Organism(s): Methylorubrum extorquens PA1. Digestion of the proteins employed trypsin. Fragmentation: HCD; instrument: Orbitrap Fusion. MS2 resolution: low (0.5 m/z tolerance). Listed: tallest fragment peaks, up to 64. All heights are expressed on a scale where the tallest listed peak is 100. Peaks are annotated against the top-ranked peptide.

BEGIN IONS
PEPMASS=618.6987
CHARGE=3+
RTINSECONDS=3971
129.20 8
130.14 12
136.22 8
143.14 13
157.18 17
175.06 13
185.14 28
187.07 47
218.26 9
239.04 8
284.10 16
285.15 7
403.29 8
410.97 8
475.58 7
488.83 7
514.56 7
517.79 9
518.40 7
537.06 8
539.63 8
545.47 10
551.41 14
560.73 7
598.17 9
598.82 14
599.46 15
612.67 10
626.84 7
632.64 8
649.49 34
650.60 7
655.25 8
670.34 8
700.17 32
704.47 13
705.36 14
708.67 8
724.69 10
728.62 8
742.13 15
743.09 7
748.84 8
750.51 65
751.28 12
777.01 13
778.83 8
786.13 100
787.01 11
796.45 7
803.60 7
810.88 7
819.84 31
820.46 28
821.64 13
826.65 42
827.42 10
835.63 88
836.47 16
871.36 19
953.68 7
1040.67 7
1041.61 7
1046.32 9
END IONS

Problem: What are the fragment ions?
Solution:
175.06	y1 +R
953.68	y8
598.82	y10^2 +SR
649.49	y11^2 +T
700.17	y12^2 +T
750.51	y13^2 +T
786.13	y14^2 +A
835.63	y15^2 +V
871.36	y16^2 +A
185.14	b2 +LA
284.10	b3 +V
777.01	y14-H2O^2
826.65	y15-H2O^2
157.18	a2 or y1-H2O
612.67	p-H2O^3

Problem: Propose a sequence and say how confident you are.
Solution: LAVATTTSRPNIDLLLR
Estimated confidence: 0.99

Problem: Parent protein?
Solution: HAD-IA family hydrolase (KEC54_04960, A0AAX3WHA3), residues 114 to 130; it is shared, with other genes numbering 1.

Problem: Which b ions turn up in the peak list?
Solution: b2 and b3.

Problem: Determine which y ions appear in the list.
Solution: y1, y8, y10, y11, y12, y13, y14, y15 and y16.

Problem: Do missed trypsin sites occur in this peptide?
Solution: No.